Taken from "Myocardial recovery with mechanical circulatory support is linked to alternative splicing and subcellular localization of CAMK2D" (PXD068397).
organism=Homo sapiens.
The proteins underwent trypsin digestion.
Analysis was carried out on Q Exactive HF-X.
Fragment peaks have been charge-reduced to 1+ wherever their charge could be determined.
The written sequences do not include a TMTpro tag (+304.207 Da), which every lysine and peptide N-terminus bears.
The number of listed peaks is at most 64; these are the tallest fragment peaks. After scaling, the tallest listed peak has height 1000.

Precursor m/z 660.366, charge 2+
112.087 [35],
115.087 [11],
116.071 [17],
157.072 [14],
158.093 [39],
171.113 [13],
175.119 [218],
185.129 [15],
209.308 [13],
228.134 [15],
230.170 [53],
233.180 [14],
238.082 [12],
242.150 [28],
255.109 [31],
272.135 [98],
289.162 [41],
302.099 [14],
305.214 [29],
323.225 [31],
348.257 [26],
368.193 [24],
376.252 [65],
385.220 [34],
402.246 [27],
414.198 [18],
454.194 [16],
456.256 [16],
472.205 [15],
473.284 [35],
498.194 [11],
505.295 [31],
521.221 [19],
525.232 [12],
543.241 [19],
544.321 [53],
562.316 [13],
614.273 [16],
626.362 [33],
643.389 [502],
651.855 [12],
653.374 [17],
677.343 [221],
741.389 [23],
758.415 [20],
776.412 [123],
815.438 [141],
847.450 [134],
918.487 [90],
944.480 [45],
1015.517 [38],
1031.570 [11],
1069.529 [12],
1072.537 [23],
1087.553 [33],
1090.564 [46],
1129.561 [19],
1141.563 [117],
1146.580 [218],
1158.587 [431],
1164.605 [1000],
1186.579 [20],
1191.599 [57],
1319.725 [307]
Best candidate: AEGDVAALNR
Assignment confidence: 0.99
Could also be: none
PTMs: only the fixed ones; Molecular formula: C49[13C]7H95N15[15N]2O19; Share of listed intensity explained: 51%; Cleavages seen: 9 of 9; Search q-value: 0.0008; Taxon: Homo sapiens; Precursor neutral mass: 1318.717 Da
Peak assignments:
mz,ion
112.087,immonium R-NH3
158.093,y1-NH3
171.113,int VA
175.119,y1
185.129,int AL
228.134,int LN
242.150,int VAA
272.135,y2-NH3
289.162,y2
302.099,int EGD
305.214,intact tag
348.257,a1
376.252,b1
385.220,y3-NH3
402.246,y3
456.256,y4-NH3
473.284,y4
505.295,b2
544.321,y5
562.316,b3
626.362,y6-NH3
643.389,y6
651.855,precursor-NH3 2+
677.343,b4
741.389,y7-NH3
758.415,y7
776.412,b5
815.438,y8
847.450,b6
918.487,b7
944.480,y9
1031.570,b8
1319.725,precursor